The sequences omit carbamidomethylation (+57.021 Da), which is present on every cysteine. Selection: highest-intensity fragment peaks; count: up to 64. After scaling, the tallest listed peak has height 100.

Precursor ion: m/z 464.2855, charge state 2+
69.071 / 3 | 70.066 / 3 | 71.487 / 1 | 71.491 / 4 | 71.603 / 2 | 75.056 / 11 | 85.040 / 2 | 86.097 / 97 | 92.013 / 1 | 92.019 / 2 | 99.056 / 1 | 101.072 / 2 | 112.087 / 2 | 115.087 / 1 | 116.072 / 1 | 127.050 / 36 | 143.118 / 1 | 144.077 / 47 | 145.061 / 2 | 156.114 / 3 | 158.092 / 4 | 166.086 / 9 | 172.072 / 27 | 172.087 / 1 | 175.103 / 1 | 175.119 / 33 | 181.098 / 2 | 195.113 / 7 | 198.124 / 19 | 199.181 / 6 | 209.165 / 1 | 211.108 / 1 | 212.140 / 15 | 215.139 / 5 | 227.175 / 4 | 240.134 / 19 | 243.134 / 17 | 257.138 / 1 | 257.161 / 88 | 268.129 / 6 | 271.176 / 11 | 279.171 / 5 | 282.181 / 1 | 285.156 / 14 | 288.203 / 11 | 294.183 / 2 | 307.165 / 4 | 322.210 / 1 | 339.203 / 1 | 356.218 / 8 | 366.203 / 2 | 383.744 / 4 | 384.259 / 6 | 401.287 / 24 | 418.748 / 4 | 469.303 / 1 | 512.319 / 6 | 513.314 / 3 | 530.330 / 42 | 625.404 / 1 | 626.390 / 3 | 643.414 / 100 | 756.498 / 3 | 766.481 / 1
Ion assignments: y_1 +R (175.119) | y_2 +L (288.203) | y_3 +L (401.287) | y_4 +E (530.330) | y_5 +L (643.414) | y_5++ (322.210) | y_6 +L (756.498) | b_2 +GN (172.072) | b_3 +L (285.156) | y_1-NH3 (158.092) | y_2-NH3 (271.176) | y_3-NH3 (384.259) | y_4-H2O (512.319) | y_5-H2O (625.404) | y_5-NH3 (626.390) | b_3-NH3 (268.129) | a_2 (144.077) | a_3 (257.161) | internal-LL-CO (199.181) | internal-LE-CO (215.139) | internal-LL (227.175) | internal-LE (243.134) | internal-LLE (356.218) | internal-LLEL (469.303) | imm. L/I (86.097) | imm. R-NH3 (112.087)
Best match: GNLLELLR, 99%
Mods: none
Elemental formula: C41H74N12O12
Calculated mass: 926.5549 Da
Share of listed intensity explained: 76%
Backbone bonds with an ion: 6 of 7
Neutral mass: 926.556 Da
Order not fixed by the main ion series: G1-N2

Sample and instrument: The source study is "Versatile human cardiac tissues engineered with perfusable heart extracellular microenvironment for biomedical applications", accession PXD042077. organism=Sus scrofa domesticus. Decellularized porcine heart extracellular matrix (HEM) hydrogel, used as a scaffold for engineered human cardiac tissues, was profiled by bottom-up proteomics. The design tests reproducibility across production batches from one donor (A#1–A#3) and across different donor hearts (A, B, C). Experimental condition: material: decellularized heart extracellular matrix hydrogel. The enzyme used for digestion was trypsin. The instrument was Q Exactive HF, and the fragmentation method was HCD.